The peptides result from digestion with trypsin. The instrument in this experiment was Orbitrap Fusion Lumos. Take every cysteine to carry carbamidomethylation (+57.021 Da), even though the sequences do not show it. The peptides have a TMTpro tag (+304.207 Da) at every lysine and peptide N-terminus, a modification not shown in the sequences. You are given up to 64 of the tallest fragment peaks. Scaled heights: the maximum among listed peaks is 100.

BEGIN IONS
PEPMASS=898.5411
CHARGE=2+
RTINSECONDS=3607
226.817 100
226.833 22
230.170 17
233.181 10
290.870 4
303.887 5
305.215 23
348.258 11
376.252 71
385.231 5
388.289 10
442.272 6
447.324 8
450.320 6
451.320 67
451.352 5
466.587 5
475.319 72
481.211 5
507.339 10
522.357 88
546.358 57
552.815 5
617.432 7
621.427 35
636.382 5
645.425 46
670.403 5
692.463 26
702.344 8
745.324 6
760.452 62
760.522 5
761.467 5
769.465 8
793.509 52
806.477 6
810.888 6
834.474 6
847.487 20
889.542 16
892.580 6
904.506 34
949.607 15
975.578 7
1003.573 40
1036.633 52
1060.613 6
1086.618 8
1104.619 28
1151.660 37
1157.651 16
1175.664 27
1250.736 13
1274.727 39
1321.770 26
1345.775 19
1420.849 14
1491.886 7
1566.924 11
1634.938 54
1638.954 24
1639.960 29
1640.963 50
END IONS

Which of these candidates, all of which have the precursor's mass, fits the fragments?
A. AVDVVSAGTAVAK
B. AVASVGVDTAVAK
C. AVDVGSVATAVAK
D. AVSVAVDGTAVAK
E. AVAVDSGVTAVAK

E
Matched b and y ions per candidate: 14 for A, 16 for B, 14 for C, 14 for D and 23 for E.

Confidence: almost certain, 99%
Assignments: 451.320 (y(1)+ +K) | 522.357 (y(2)+ +A) | 621.427 (y(3)+ +V) | 692.463 (y(4)+ +A) | 793.509 (y(5)+ +T) | 892.580 (y(6)+ +V) | 949.607 (y(7)+ +G) | 1036.633 (y(8)+ +S) | 1151.660 (y(9)+ +D) | 1250.736 (y(10)+ +V) | 1321.770 (y(11)+ +A) | 376.252 (b(1)+ +A) | 475.319 (b(2)+ +V) | 546.358 (b(3)+ +A) | 645.425 (b(4)+ +V) | 760.452 (b(5)+ +D) | 847.487 (b(6)+ +S) | 904.506 (b(7)+ +G) | 1003.573 (b(8)+ +V) | 1104.619 (b(9)+ +T) | 1175.664 (b(10)+ +A) | 1274.727 (b(11)+ +V) | 1345.775 (b(12)+ +A) | 1086.618 (b(9)-H2O+) | 1157.651 (b(10)-H2O+) | 348.258 (a(1)+) | 447.324 (a(2)+) | 617.432 (a(4)+) | 975.578 (a(8)+) | 889.542 (precursor-H2O++) | 305.215 (cleaved tag)